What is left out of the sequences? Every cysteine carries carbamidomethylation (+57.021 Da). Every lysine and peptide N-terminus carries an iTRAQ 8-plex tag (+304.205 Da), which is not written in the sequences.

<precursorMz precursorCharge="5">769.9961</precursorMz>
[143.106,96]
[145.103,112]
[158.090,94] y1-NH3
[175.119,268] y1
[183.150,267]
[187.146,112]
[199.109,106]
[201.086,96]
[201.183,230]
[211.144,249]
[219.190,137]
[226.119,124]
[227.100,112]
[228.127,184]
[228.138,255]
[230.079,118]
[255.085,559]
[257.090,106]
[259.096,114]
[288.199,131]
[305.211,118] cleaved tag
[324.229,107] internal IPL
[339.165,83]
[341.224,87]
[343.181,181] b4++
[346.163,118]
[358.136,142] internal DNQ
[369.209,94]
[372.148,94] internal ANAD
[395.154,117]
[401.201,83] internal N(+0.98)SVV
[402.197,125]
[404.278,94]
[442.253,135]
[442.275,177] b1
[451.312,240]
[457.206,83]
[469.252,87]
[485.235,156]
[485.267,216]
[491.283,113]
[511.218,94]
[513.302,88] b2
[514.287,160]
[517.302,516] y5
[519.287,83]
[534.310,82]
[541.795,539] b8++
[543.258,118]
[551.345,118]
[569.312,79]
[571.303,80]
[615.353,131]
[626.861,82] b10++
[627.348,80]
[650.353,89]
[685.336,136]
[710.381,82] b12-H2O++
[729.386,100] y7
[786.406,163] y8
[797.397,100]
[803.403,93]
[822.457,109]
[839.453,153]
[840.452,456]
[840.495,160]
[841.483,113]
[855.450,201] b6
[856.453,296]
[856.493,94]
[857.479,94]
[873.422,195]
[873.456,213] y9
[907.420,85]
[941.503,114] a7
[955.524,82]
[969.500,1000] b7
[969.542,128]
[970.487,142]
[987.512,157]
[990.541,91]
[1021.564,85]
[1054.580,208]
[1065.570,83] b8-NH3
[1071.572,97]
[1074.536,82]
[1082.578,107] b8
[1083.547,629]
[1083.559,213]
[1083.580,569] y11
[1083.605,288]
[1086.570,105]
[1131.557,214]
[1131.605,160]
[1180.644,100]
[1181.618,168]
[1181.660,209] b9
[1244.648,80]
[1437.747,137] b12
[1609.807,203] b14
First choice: HAGDLGNIVANADGVAEATIVDNQIPLSGPN(+0.98)SVVGR - good, 90%
Mods: deamidation on N31
Elemental formula: C157[13C]7H269N48[15N]O57
Error: -10.9 ppm
Backbone bonds with an ion: 16 of 35
Protein: Superoxide dismutase [Cu-Zn] (Ahy_A03g016970, A0A445E4U2)
Location: 133-168
Neutral mass: 3844.944 Da
Order not fixed by the main ion series: G3-D4, L5-G6, N11-A12, D13-G14, V15-I25, P26-L27, P30-N31, S32-G35

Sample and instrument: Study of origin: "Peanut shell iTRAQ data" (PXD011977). Species: Arachis hypogaea. Sample conditions: run type: fraction series; material: shell; extract: high-pH reversed-phase peptide fraction; itraq channels: mixed treatment conditions. The digest was prepared with trypsin. Data acquired on TripleTOF 5600.